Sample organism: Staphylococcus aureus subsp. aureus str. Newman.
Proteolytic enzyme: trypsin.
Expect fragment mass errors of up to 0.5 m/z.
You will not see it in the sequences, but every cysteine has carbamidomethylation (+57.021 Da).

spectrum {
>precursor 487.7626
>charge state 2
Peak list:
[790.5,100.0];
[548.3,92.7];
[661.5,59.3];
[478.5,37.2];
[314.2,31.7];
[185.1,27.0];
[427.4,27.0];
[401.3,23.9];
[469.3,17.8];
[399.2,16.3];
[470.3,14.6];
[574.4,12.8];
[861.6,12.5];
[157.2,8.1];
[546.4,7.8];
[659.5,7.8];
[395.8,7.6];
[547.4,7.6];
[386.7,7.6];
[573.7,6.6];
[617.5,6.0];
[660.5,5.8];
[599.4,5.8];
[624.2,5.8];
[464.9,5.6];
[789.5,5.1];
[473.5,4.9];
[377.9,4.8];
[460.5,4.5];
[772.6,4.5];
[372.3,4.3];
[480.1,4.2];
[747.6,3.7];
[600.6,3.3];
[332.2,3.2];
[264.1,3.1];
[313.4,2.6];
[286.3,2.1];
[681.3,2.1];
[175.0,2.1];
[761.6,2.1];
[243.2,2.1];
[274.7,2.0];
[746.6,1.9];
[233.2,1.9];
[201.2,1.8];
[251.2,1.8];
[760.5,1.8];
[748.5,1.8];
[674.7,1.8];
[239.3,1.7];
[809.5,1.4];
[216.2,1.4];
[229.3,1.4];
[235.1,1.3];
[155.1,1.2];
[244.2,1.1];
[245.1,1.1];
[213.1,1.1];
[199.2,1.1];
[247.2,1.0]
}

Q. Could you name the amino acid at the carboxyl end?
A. That is arginine (R).

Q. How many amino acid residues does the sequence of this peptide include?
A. Length: 8 residues.

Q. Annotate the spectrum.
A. 401.3 = y3 +SER[Label:13C(6)15N(4)], 548.3 = y4 +F, 274.7 = y4 2+, 661.5 = y5 +I, 790.5 = y6 +E, 395.8 = y6 2+, 861.6 = y7 +A, 427.4 = b4, 574.4 = b5 +F, 157.2 = a2, 286.3 = a3, 546.4 = a5, 185.1 = y1 or b2, 314.2 = y2 or b3, 478.5 = prec-H2O 2+

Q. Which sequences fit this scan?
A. LAEIFSER[Label:13C(6)15N(4)] 99%

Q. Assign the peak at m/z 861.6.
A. m/z 861.6 corresponds to y7, i.e. the last 7 residues (AEIFSER), charge 1+.